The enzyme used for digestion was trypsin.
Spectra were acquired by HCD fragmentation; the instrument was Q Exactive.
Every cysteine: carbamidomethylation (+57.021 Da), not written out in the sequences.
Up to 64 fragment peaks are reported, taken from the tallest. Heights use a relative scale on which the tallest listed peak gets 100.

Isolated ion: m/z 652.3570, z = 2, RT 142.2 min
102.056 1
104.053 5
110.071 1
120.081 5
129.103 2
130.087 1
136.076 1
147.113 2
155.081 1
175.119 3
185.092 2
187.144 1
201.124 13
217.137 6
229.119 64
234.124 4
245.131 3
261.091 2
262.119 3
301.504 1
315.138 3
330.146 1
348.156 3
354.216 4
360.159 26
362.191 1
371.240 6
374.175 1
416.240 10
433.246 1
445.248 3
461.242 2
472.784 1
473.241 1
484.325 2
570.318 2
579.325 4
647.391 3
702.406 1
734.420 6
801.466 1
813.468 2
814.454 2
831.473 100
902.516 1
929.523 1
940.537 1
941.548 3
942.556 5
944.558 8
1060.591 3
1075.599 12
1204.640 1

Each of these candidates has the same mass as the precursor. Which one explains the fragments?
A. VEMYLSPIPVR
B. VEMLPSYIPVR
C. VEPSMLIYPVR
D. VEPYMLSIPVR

B - VEMLPSYIPVR.

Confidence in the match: confident
Fragment annotation:
* 831.473 = y7+
* 229.119 = b2+
* 360.159 = b3+
* 201.124 = a2+
* 1075.599 = y9+
* 416.240 = y7++
* 944.558 = y8+
* 217.137 = internal ML-CO
* 371.240 = y3+
* 734.420 = y6+
* 104.053 = imm(M)
* 354.216 = y3-NH3+
* 175.119 = y1+
* 348.156 = internal PSY
* 647.391 = y5+
* 445.248 = a4+
* 245.131 = internal ML
* 484.325 = y4+
* 261.091 = internal EM
* 814.454 = y7-NH3+
* 813.468 = y7-H2O+
* 461.242 = internal LPSY
* 185.092 = internal PS
* 102.056 = imm(E)
* 472.784 = y8++
* 136.076 = imm(Y)
* 374.175 = internal EML
* 330.146 = internal PSY-H2O
* 1204.640 = y10+
* 473.241 = b4+